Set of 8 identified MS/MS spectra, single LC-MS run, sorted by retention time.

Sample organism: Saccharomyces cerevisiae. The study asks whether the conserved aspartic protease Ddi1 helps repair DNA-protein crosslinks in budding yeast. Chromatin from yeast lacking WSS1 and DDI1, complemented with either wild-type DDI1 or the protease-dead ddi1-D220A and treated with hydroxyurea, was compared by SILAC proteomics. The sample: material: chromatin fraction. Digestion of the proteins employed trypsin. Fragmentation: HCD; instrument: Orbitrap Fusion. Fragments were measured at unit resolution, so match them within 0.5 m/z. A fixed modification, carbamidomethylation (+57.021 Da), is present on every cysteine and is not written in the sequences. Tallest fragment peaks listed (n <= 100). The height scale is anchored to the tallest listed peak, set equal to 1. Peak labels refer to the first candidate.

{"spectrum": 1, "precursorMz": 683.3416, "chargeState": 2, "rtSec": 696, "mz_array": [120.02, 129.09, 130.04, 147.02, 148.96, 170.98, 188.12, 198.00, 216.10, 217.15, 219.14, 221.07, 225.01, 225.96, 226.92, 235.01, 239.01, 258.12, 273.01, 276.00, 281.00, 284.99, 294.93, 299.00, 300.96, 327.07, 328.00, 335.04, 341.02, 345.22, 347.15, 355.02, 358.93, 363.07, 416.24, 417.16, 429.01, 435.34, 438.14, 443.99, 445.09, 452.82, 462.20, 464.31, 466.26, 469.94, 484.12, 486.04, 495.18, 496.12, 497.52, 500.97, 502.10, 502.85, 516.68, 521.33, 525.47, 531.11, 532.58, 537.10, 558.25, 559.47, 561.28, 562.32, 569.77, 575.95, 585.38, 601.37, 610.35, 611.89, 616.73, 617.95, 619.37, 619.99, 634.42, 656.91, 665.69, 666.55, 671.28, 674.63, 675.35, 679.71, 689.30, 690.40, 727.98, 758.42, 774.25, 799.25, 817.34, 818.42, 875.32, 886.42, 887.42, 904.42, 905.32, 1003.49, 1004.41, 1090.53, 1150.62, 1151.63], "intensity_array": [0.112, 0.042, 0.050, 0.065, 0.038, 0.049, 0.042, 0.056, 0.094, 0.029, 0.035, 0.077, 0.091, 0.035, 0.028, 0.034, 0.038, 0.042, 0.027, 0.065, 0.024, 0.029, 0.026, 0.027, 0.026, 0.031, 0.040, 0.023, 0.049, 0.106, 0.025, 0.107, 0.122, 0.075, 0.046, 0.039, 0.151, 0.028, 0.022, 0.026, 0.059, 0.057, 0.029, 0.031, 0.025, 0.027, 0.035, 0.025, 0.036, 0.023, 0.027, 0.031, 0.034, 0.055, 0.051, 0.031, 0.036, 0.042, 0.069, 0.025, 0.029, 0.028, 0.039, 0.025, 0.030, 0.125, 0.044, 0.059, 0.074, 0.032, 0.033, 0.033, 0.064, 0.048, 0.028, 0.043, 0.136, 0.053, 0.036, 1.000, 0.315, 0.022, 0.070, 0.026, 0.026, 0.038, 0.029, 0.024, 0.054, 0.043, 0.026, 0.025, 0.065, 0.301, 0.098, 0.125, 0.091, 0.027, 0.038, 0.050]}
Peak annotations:
147.02,y1 +K
561.28,y4 +REE
689.30,y5 +Q
817.34,y6 +Q
904.42,y7 +S
1003.49,y8 +V
1150.62,y9 +F
575.95,y9(2+)
216.10,b2 +QS
363.07,b3 +F
462.20,b4 +V
1090.53,b9
129.09,y1-H2O
130.04,y1-NH3
258.12,y2-H2O
671.28,y5-H2O
886.42,y7-H2O
198.00,b2-H2O
445.09,b4-NH3
531.11,b5-H2O
188.12,a2
335.04,a3
345.22,y5(2+) or b3-H2O
674.63,p-H2O(2+)
120.02,immonium F
690.40,y5 M+1
905.32,y7 M+1
1004.41,y8 M+1
Best match: QSFVSQQREEK
Estimated probability: 0.99
Explained intensity: 46%
Cleavages seen: 8 of 10
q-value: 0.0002
From protein: Protein KRI1 (KRI1, P42846)
Residues whose order the peaks leave open: Q1-S2, R8-E9

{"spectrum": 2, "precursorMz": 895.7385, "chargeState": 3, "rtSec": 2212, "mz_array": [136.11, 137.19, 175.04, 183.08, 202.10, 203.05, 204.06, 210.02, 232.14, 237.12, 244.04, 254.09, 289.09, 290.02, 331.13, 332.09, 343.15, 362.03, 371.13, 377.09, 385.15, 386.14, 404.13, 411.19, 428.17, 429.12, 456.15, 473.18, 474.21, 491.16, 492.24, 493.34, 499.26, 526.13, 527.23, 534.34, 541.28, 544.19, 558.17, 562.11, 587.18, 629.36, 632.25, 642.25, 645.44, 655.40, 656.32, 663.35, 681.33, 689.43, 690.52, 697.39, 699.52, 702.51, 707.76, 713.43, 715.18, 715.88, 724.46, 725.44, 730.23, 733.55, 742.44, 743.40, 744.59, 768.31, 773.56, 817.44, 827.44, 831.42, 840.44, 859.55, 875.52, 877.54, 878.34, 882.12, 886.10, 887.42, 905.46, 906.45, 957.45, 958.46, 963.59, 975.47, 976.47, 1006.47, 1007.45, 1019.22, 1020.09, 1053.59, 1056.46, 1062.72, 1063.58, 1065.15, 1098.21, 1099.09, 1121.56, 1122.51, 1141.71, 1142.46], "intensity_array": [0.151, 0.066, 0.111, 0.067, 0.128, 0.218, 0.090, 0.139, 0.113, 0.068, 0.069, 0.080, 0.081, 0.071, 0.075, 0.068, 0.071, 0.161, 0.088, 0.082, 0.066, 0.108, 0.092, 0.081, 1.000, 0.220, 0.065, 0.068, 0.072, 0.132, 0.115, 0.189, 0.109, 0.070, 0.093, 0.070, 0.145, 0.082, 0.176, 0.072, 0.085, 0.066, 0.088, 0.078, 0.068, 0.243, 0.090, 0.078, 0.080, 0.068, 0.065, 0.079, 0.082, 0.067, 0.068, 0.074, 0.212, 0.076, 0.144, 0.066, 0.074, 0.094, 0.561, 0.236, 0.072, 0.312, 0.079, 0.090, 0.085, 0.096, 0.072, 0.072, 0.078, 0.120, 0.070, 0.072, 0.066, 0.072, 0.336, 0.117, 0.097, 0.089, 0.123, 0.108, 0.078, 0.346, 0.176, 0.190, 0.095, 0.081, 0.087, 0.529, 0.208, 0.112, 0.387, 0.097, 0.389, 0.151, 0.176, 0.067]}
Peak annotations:
232.14,y2 +GR
331.13,y3 +V
428.17,y4 +P
541.28,y5 +I
655.40,y6 +N
742.44,y7 +S
905.46,y8 +Y
1006.47,y9 +T
1121.56,y10 +D
975.47,y17(2+)
1019.22,y18(2+) +S
1062.72,y19(2+) +S
1098.21,y20(2+) +A
1141.71,y21(2+) +S
203.05,b2 +SD
404.13,b4 +SN
491.16,b5 +S
562.11,b6 +A
733.55,b14(2+)
411.19,y4-NH3
887.42,y8-H2O
1053.59,y19-H2O(2+)
386.14,b4-H2O
473.18,b5-H2O
474.21,b5-NH3
544.19,b6-H2O
963.59,b18-H2O(2+)
175.04,y1 or a2
632.25,b12(2+) or b7-NH3
724.46,b14-H2O(2+) or y7-H2O
831.42,b16-H2O(2+) or y15-H2O(2+)
136.11,immonium Y
429.12,y4 M+1
656.32,y6 M+1
743.40,y7 M+1
906.45,y8 M+1
1007.45,y9 M+1
1122.51,y10 M+1
Best match: SDSNSASSNREQDSVDTYSNIPVGR
Estimated probability: 0.99
Explained intensity: 56%
Cleavages seen: 16 of 24
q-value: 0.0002
From protein: Activator of stress genes 1 (ASG1, P40467)
Residues whose order the peaks leave open: S1-D2, S3-N4, N9-S14, G24-R25

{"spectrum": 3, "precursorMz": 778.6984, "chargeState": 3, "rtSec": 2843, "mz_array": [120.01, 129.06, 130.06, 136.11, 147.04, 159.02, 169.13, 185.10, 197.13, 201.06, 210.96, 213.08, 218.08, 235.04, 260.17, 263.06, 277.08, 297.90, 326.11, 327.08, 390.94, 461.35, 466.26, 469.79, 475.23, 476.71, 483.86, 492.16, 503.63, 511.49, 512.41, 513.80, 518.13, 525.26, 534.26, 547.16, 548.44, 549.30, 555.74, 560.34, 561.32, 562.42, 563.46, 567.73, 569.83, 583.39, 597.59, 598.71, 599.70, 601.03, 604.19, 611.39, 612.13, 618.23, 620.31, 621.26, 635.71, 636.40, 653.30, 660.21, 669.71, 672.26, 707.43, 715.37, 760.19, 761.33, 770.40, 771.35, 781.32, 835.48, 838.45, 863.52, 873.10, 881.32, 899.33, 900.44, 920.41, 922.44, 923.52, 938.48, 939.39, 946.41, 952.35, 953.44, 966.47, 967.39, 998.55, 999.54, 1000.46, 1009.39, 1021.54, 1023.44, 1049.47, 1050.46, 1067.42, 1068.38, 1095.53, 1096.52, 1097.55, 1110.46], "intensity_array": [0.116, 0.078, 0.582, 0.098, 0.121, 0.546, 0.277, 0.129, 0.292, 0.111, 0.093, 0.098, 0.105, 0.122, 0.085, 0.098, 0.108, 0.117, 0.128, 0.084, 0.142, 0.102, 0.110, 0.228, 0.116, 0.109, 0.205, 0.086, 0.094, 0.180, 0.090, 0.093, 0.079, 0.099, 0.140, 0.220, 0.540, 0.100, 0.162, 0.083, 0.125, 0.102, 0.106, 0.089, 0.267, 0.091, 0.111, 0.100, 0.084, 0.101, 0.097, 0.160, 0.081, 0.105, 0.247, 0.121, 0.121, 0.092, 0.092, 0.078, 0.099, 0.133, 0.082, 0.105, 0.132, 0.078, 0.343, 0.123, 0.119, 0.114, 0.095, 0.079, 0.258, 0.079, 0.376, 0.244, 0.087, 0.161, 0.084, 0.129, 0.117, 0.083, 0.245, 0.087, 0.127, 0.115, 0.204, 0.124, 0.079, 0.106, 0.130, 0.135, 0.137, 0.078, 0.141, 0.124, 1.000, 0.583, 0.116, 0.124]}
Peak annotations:
147.04,y1 +K
218.08,y2 +A
770.40,y7
899.33,y8 +E
998.55,y9 +V
1095.53,y10 +P
548.44,y10(2+)
838.45,b8
952.35,b9 +N
476.71,b9(2+)
569.83,b10(2+) +W
129.06,y1-H2O
130.06,y1-NH3
881.32,y8-H2O
620.31,b11(2+) or b6-H2O
120.01,immonium F
136.11,immonium Y
159.02,immonium W
771.35,y7 M+1
900.44,y8 M+1
953.44,b9 M+1
999.54,y9 M+1
1096.52,y10 M+1
Best match: GDPPRDAENWTPVEGGFQYAK
Estimated probability: 0.90
Explained intensity: 41%
Cleavages seen: 9 of 20
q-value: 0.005
From protein: Methylenetetrahydrofolate reductase 2 (MET13, P53128)
Residues whose order the peaks leave open: G1-E8, G15-Y19

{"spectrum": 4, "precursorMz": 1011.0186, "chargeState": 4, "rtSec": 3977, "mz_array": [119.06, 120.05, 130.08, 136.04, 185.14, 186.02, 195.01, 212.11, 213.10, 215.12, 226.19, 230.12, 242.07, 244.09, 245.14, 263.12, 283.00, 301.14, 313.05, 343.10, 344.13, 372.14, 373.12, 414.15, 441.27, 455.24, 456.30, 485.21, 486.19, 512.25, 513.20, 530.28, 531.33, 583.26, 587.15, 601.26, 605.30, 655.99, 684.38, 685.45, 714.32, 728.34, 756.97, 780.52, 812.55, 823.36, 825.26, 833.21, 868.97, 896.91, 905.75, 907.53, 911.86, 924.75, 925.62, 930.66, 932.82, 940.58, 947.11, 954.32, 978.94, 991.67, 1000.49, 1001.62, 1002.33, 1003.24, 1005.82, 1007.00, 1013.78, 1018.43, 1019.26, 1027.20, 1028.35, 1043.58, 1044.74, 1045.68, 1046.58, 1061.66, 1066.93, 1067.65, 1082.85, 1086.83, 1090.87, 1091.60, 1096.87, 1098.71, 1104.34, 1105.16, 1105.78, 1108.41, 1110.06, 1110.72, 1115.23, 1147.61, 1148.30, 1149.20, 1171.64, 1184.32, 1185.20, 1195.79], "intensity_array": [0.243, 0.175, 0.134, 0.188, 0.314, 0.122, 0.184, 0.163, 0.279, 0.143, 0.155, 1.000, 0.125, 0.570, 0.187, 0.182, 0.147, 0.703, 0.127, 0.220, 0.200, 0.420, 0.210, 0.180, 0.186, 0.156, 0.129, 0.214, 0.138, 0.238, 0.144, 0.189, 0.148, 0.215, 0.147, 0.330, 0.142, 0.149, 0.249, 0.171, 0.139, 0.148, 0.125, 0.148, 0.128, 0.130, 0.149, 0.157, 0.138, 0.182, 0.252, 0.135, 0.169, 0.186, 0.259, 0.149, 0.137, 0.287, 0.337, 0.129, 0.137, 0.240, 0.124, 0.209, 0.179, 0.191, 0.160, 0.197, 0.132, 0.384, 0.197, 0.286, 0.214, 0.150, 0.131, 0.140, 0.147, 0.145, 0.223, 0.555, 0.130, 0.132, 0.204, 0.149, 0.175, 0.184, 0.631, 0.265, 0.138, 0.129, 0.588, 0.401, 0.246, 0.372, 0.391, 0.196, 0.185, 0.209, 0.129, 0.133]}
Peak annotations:
244.09,y2 +PK
605.30,y5 +VYV
780.52,y14(2+)
991.67,y18(2+)
1027.20,y19(2+) +A
1184.32,y22(2+) +ADQ
947.11,y26(3+)
1018.43,y28(3+) +TI
1110.06,y30(3+) +QF
1147.61,y31(3+) +I
230.12,b2 +TQ
301.14,b3 +A
372.14,b4 +A
530.28,b6 +SA
601.26,b7 +A
714.32,b8 +I
130.08,y1-NH3
684.38,y6-H2O
212.11,b2-H2O
213.10,b2-NH3
512.25,b6-H2O
583.26,b7-H2O
120.05,immonium F
136.04,immonium Y
Best match: TQAASAAIQFTIDQEVADQAATHIASVSELDRPVYVPK
Estimated probability: 0.99
Explained intensity: 35%
Cleavages seen: 14 of 37
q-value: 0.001
From protein: Ribonucleoside-diphosphate reductase large chain 2 (RNR3, P21672)
Residues whose order the peaks leave open: T1-Q2, S5-A6, Q9-F10, T11-I12, D13-V16, A17-Q19, A21-I24, A25-P33, V34-V36, P37-K38

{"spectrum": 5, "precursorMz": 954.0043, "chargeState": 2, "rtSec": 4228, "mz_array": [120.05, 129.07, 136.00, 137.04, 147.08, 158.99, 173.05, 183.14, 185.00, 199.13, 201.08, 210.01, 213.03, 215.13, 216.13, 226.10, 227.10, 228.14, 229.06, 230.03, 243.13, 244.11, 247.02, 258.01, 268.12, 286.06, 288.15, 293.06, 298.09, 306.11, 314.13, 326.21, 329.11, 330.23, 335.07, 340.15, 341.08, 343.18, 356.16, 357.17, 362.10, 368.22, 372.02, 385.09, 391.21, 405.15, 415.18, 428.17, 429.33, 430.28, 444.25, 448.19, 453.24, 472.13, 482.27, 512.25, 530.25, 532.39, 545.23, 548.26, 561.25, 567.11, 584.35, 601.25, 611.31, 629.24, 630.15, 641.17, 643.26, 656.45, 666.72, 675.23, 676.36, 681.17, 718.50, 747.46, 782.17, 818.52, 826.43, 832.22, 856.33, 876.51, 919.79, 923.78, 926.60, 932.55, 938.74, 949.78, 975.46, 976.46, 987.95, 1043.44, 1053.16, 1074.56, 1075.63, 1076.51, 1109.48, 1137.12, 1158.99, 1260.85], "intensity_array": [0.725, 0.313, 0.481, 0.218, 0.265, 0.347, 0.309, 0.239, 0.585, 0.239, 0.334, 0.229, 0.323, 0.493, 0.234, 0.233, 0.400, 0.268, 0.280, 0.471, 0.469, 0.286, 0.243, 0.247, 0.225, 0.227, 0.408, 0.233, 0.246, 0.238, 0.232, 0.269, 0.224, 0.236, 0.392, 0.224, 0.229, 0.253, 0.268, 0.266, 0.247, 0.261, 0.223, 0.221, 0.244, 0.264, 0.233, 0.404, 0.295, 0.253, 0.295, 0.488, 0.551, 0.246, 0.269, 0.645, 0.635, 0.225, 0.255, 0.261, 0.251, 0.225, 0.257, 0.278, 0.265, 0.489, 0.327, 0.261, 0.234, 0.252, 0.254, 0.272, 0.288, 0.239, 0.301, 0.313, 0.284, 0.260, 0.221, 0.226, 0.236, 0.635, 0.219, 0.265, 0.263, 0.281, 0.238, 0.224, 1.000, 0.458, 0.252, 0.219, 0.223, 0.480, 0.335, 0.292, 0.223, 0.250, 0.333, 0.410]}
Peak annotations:
147.08,y1 +K
335.07,y3 +TS
448.19,y4 +I
561.25,y5 +I
676.36,y6 +D
747.46,y7 +A
876.51,y8 +E
975.46,y9 +V
1074.56,y10 +V
243.13,b2 +EL
548.26,b5 +FGT
932.55,b9
129.07,y1-H2O
530.25,b5-H2O
629.24,b6-H2O
215.13,a2
362.10,a3
120.05,immonium F
976.46,y9 M+1
1075.63,y10 M+1
Best match: ELFGTVGEVVEADIITSK
Estimated probability: 0.99
Explained intensity: 28%
Cleavages seen: 11 of 17
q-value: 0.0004
From protein: Serine/arginine (SR)-type shuttling mRNA binding protein GBP2 (GBP2, P25555)
Residues whose order the peaks leave open: E1-L2, F3-T5, V6-E8, T16-S17

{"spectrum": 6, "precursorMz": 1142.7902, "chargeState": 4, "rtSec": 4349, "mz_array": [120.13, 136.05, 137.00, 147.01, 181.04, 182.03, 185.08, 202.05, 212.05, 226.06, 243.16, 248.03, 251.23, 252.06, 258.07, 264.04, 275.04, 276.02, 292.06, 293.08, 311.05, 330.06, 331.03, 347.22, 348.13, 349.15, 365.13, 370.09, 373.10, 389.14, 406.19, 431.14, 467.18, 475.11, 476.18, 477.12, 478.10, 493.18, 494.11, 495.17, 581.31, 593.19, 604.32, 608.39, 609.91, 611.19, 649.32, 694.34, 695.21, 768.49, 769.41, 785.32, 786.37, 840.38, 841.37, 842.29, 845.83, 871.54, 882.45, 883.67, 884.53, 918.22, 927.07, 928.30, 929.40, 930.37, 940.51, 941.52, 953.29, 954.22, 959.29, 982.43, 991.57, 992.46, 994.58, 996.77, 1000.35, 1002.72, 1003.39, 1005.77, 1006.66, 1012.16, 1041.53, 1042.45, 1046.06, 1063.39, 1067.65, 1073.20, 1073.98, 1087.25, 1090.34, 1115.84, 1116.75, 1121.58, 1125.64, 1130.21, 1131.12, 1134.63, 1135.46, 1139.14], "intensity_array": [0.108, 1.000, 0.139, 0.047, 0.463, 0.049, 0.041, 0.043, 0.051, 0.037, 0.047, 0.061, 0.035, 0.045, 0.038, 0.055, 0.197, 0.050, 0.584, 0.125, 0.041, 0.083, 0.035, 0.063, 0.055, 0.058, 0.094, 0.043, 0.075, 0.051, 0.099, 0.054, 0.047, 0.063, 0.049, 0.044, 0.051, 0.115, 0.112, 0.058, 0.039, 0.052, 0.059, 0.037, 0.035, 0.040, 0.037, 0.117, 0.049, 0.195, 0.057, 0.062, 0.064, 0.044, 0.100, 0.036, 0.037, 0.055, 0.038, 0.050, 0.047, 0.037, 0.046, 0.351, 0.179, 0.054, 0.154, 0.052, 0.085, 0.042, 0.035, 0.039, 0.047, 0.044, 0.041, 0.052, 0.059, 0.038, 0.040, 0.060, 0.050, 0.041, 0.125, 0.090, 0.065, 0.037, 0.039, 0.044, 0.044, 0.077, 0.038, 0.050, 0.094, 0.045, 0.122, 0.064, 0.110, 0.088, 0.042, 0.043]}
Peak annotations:
147.01,y1 +K
349.15,y3 +TT
593.19,y5 +DE
694.34,y6 +T
841.37,y7 +F
1041.53,y9 +IS
768.49,y13(2+)
292.06,b2 +YQ
406.19,b3 +N
493.18,b4 +S
785.32,b6 +YE
275.04,b2-NH3
389.14,b3-NH3
928.30,y8 or y25(3+)
120.13,immonium F
136.05,immonium Y
695.21,y6 M+1
842.29,y7 M+1
1042.45,y9 M+1
Best match: YQNSYEPFQYLHTDIFGPVHNLPNSAPSYFISFTDETTK
Estimated probability: 0.99
Explained intensity: 40%
Cleavages seen: 11 of 38
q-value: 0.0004
Residues whose order the peaks leave open: Y1-Q2, Y5-E6, P7-A26, P27-F30, I31-S32, D35-E36

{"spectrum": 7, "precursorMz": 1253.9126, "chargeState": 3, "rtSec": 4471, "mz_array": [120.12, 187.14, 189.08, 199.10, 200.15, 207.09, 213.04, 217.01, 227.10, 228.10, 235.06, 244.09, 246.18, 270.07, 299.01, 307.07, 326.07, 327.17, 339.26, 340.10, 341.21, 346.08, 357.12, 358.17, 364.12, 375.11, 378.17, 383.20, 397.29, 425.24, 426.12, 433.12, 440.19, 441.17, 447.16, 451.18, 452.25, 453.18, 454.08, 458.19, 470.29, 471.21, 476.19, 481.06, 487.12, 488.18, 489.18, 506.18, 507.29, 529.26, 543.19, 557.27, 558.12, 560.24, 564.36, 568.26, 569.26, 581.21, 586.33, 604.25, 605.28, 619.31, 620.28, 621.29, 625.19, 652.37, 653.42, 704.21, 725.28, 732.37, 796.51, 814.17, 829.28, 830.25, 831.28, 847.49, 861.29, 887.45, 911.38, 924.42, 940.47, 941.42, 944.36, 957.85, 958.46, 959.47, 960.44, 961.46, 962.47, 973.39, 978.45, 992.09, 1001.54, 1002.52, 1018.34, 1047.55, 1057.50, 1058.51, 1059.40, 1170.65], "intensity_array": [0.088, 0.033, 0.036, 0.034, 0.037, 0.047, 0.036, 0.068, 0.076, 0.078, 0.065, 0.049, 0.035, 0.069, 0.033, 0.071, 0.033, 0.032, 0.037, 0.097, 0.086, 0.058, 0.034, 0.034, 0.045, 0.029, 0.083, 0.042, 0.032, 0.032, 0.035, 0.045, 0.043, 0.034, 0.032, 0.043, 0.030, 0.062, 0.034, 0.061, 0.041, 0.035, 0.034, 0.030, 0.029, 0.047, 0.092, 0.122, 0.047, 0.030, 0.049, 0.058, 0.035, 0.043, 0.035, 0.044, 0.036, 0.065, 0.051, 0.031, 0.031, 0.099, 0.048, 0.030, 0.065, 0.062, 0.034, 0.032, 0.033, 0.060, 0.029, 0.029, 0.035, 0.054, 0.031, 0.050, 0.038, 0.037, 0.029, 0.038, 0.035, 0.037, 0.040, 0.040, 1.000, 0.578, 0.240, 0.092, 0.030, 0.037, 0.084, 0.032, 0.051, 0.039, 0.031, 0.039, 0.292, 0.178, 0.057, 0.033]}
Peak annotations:
307.07,y2 +CK
378.17,y3 +A
506.18,y4 +Q
619.31,y5 +I
732.37,y6 +L
958.46,y8 +PE
1057.50,y9 +V
924.42,y16(2+)
189.08,b2 +ST
375.11,b4 +VS
476.19,b5 +T
604.25,b6 +Q
488.18,y4-H2O
489.18,y4-NH3
940.47,y8-H2O
270.07,b3-H2O
357.12,b4-H2O
458.19,b5-H2O
944.36,b9-NH3
120.12,immonium F
507.29,y4 M+1
620.28,y5 M+1
959.47,y8 M+1
1058.51,y9 M+1
Best match: STVSTQNENTNEDESFESFSELNLVPELIQACK
Estimated probability: 0.99
Explained intensity: 48%
Cleavages seen: 12 of 32
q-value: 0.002
From protein: ATP-dependent rRNA helicase RRP3 (RRP3, P38712)
Residues whose order the peaks leave open: S1-T2, V3-S4, N7-E17, S18-L24, P26-E27, C32-K33

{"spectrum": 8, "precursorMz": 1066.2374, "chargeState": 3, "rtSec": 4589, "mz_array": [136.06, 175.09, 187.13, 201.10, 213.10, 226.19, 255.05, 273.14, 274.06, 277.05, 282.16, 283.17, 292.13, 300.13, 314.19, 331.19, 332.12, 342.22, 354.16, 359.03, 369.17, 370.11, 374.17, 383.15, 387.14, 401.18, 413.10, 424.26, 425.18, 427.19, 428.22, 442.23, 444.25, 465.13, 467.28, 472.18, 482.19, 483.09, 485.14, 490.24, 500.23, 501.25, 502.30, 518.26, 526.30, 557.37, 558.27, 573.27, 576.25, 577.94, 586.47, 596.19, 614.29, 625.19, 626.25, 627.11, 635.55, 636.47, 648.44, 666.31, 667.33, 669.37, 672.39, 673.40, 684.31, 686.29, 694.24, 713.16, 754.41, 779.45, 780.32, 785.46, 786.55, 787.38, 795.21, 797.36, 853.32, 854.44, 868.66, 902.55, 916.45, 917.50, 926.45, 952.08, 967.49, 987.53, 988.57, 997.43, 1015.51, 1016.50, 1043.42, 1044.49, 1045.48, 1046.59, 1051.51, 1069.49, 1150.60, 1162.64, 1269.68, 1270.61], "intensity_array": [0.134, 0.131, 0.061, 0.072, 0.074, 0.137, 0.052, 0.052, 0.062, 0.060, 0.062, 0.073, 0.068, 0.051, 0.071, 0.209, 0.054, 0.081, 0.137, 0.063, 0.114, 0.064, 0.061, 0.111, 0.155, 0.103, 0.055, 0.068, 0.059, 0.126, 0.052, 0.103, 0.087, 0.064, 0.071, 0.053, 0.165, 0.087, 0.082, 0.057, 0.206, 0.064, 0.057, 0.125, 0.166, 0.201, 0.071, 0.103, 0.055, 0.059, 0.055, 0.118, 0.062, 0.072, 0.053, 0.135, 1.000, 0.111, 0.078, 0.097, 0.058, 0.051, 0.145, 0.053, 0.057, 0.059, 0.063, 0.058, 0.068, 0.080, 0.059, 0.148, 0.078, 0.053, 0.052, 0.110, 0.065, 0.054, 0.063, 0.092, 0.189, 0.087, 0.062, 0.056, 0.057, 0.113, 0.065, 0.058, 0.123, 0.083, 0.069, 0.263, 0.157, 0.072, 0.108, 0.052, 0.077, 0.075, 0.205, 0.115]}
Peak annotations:
175.09,y1 +R
331.19,y3 +GV
444.25,y4 +L
557.37,y5 +L
672.39,y6 +D
785.46,y7 +L
987.53,y9 +AM
1044.49,y10 +G
1269.68,y12 +PQ
635.55,y12(2+)
201.10,b2 +IS
300.13,b3 +V
387.14,b4 +S
518.26,b5 +M
1043.42,b10
314.19,y3-NH3
427.19,y4-NH3
282.16,b3-H2O
369.17,b4-H2O
500.23,b5-H2O
684.31,b7-H2O
797.36,b8-H2O
926.45,b9-H2O
1015.51,a10
916.45,y8 or a9
501.25,b5-H2O M+1
558.27,y5 M+1
673.40,y6 M+1
786.55,y7 M+1
988.57,y9 M+1
1045.48,y10 M+1
1270.61,y12 M+1
Best match: ISVSMPSIEVGTIGGGTVLEPQGAMLDLLGVR
Estimated probability: 0.99
Explained intensity: 48%
Cleavages seen: 14 of 31
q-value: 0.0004
Residues whose order the peaks leave open: I1-S2, P6-V10, G11-E20, P21-Q22, A24-M25, G30-V31